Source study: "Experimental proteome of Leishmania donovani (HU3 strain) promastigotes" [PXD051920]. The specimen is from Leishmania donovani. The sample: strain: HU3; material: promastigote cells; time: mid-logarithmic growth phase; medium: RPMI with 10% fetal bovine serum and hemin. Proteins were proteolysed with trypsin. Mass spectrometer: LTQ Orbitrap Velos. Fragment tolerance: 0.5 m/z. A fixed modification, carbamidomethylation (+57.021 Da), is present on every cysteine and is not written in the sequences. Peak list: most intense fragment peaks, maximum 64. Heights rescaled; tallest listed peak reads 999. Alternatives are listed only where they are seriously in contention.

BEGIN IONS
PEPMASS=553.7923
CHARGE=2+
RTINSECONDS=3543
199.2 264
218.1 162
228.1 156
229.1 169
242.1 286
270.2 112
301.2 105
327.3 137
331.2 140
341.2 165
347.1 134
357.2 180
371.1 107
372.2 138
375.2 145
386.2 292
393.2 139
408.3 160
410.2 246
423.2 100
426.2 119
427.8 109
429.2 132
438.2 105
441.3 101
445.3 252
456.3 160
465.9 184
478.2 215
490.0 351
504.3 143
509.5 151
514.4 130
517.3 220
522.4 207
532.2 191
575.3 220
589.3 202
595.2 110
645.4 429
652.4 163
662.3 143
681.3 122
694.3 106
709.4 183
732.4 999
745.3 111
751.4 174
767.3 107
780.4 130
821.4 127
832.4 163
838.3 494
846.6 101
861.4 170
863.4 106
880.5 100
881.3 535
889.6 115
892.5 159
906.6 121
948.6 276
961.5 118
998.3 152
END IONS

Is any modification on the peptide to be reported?
No reportable modification.

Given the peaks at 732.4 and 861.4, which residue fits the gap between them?
The residue matching the gap of 129.0 is glutamate (E), residue mass 129.0.

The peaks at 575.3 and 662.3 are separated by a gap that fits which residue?
It works out to 87.0, which fits serine (S) (residue mass 87.0).

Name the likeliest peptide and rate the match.
GTSESISNLAK [confident]

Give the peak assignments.
331.2 [y3], 445.3 [y4], 532.2 [y5], 645.4 [y6], 732.4 [y7], 861.4 [y8], 948.6 [y9], 375.2 [b4], 575.3 [b6], 662.3 [b7], 228.1 [b3-H2O], 357.2 [b4-H2O], 347.1 [a4], 218.1 [y2 or a3]

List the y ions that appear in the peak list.
y3, y4, y5, y6, y7, y8 and y9.

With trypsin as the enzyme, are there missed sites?
It has none.